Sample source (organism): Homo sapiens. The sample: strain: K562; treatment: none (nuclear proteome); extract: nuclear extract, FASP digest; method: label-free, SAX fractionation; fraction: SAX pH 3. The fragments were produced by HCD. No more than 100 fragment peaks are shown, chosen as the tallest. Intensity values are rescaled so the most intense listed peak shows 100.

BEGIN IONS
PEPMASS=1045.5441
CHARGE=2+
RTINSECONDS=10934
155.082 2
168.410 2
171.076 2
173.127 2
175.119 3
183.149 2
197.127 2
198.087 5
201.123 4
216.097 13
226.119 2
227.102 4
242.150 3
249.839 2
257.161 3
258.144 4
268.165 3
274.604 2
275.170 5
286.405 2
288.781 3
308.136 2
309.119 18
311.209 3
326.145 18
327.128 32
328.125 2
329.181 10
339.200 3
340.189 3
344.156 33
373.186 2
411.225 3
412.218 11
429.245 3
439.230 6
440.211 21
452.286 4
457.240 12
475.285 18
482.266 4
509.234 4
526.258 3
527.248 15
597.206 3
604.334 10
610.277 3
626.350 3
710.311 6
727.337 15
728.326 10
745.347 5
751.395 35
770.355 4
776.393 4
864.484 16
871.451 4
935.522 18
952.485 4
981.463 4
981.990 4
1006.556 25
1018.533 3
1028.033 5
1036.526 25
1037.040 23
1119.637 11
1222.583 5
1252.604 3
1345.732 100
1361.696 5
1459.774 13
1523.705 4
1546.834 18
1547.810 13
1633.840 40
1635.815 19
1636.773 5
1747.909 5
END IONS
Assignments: {"275.170": "y2", "475.285": "y4", "604.334": "y5", "751.395": "y6", "864.484": "y7", "935.522": "y8", "1006.556": "y9", "1119.637": "y10", "1345.732": "y12", "1459.774": "y13", "1633.840": "y15", "216.097": "b2", "344.156": "b3", "457.240": "b4", "745.347": "b7", "257.161": "y2-18", "258.144": "y2-17", "198.087": "b2-18", "326.145": "b3-18", "327.128": "b3-17", "439.230": "b4-18", "440.211": "b4-17", "526.258": "b5-18", "527.248": "b5-17", "727.337": "b7-18", "728.326": "b7-17", "429.245": "a4", "1036.526": "precursor-18^2", "173.127": "internal-IS-28", "201.123": "internal-IS", "227.102": "internal-PE", "242.150": "internal-QI", "329.181": "internal-SQI", "340.189": "internal-PEL", "411.225": "internal-PELA"}
Proposed sequence: QSQISSNPELAAIFESIQK (99%)
Molecular formula: C91H148N24O32; Monoisotopic mass: 2089.0691 Da; Precursor mass error: +2.2 ppm; Explained intensity: 70%; Bond coverage: 13 of 18; From protein: Cullin-associated NEDD8-dissociated protein 1 (CAND1, Q86VP6); Position in protein: 1199-1217; Protein's organism: Homo sapiens; Measured neutral mass: 2089.074 Da; Residues the ladder does not order: Q1-S2, P8-E9, S16-I17, Q18-K19